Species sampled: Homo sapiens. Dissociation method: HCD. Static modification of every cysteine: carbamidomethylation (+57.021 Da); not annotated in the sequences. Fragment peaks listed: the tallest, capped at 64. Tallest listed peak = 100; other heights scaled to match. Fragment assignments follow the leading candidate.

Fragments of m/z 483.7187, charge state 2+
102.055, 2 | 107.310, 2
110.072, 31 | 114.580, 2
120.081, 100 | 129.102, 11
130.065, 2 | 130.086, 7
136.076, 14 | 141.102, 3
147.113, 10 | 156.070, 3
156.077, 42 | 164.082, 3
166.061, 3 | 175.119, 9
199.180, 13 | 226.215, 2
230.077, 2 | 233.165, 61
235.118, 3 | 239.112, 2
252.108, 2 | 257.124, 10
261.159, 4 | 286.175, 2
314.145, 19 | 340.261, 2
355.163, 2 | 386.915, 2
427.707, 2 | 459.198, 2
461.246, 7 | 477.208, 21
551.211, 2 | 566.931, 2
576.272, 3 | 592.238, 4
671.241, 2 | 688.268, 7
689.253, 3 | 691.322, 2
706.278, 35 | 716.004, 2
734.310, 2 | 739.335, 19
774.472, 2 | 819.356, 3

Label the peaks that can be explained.
y(1) +H 156.077 | y(2) +T 257.124 | y(3) +G 314.145 | y(4) +Y 477.208 | y(5) +D 592.238 | y(6) +N 706.278 | y(7) +I 819.356 | b(2) +FI 261.159 | y(2)-H2O 239.112 | y(4)-H2O 459.198 | y(6)-H2O 688.268 | y(6)-NH3 689.253 | a(2) 233.165 | internal ND 230.077 | imm H 110.072 | imm F 120.081 | imm Y 136.076

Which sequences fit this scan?
FINDYGTH
Confidence: very strong, 99%
Competing matches: none found